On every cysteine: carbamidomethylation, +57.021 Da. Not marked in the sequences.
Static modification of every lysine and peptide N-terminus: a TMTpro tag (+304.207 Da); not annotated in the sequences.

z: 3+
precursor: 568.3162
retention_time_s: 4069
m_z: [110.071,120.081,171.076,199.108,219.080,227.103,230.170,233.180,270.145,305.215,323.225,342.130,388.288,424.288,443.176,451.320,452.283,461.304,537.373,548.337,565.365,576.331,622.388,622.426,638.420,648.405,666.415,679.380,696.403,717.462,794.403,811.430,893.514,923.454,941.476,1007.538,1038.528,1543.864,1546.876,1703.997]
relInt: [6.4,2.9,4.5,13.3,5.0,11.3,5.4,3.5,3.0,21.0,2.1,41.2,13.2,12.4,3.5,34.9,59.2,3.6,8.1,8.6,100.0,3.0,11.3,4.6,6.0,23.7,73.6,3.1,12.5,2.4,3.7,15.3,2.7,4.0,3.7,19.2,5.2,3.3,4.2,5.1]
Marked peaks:
451.320	y1 +K
696.403	y3 +MN
811.430	y4 +D
452.283	b1 +F
565.365	b2 +I
666.415	b3 +T
1007.538	b6 +PED
548.337	y2-NH3
679.380	y3-NH3
794.403	y4-NH3
923.454	y5-NH3
648.405	b3-H2O
424.288	a1
537.373	a2
638.420	a3
199.108	int. TP
227.103	int. PE
342.130	int. PED
443.176	int. TPED
120.081	immonium F
305.215	whole tag
Top hit: FITPEDMNK 0.99
Mods: only the fixed ones | Theoretical neutral mass: 1701.9257 Da | Mass error: +0.6 ppm | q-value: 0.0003 | Protein match: Heat shock 70 kDa protein 4L (Hspa4l, F7F2F3) | Species: Rattus norvegicus | Residues the ladder does not order: P4-E5, M7-N8

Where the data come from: The material is from Rattus norvegicus. Recorded for this sample: material: hippocampus; time: aged (70 weeks old at start); tmt mix: ethanol gavage and water gavage rats; fraction: 7. Protease for the digest: trypsin. Which instrument? Q Exactive HF.